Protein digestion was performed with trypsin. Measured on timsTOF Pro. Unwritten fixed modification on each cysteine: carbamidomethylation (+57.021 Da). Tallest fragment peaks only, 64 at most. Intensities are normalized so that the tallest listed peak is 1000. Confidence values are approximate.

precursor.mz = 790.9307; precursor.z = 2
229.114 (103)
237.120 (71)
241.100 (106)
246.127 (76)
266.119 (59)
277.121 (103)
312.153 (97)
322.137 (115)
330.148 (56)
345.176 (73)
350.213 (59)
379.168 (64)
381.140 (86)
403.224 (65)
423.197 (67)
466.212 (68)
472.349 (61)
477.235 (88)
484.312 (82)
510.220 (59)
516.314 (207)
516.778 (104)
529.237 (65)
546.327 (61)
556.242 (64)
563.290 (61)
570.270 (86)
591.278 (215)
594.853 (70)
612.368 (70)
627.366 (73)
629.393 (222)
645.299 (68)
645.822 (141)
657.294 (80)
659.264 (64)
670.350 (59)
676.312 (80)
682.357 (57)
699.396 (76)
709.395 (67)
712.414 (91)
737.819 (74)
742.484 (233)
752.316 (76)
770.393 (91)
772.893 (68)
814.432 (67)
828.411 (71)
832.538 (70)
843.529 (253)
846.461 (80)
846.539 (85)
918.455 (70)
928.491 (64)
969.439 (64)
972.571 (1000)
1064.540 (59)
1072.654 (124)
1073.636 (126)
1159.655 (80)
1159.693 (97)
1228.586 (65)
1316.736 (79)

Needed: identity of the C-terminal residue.
R, that is, arginine.

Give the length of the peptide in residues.
The peptide has 14 residues.

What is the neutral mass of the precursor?
Computed: 1579.847 Da. Method: (m/z − 1.00728) × 2.

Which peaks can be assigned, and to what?
403.22 -> y3, 516.31 -> y4, 629.39 -> y5, 742.48 -> y6, 843.53 -> y7, 972.57 -> y8, 1316.74 -> y12, 709.40 -> y13^2, 322.14 -> b3, 510.22 -> b5, 612.37 -> y5-NH3, 591.28 -> b6-H2O, 237.12 -> a2, 345.18 -> int(GTSV)

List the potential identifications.
YTGTSVETLIIEVR
Conf.: very strong, 99%

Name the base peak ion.
The m/z 972.571 peak is y8, meaning the last 8 residues (ETLIIEVR), charge 1+.